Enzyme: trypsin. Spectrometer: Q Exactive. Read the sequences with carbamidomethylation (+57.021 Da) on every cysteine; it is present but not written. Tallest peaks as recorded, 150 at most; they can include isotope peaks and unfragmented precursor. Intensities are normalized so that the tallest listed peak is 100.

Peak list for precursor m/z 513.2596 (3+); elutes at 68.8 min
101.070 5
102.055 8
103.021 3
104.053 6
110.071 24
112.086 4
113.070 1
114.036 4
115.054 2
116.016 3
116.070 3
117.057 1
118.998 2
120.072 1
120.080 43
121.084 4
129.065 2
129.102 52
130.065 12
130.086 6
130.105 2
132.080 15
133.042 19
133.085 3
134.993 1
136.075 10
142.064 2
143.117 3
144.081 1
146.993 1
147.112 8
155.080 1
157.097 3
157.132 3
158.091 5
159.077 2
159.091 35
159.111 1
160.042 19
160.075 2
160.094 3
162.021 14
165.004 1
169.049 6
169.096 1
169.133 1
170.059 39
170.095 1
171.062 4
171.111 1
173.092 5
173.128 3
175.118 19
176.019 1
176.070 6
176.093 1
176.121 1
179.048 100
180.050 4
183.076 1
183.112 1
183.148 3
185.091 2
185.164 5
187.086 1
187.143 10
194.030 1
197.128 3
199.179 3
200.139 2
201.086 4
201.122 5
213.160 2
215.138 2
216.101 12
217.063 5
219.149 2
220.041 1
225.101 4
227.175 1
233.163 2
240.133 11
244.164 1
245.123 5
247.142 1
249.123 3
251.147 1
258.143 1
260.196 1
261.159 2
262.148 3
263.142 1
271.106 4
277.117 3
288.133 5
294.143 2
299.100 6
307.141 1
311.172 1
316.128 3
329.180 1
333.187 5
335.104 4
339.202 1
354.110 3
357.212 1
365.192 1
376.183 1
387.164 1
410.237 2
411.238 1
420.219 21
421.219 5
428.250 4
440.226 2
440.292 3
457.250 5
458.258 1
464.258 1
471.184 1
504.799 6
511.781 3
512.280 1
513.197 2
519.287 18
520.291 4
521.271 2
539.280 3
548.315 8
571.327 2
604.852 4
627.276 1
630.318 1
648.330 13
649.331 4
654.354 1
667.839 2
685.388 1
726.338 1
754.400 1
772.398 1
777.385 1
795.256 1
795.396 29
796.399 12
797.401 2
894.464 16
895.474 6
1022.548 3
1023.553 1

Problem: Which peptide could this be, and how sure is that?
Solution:
  WEAEKVFEVSASR, probability 99%

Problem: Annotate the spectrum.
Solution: y1 at 175.118, y2 at 262.148, y3 at 333.187, y4 at 420.219, y5 at 519.287, y6 at 648.330, y7 at 795.396, y8 at 894.464, b2 at 316.128, b3 at 387.164, y1-NH3 at 158.091, y2-NH3 at 245.123, y6-H2O at 630.318, y7-H2O at 777.385, b5-NH3 at 627.276, b6-NH3 at 726.338, a2 at 288.133, VSA-H2O internal at 240.133, VSA internal at 258.143, AEK-H2O internal at 311.172, AEK internal at 329.180, EKV-H2O internal at 339.202, EKV internal at 357.212, VFE internal at 376.183, AEKV internal at 428.250, imm(E) at 102.055, imm(R-NH3) at 112.086, imm(F) at 120.080, imm(W) at 159.091, imm(F) isotope at 121.084, y4 isotope at 421.219, y5 isotope at 520.291, y6 isotope at 649.331, y7 isotope at 796.399, y7 2nd isotope at 797.401, y8 isotope at 895.474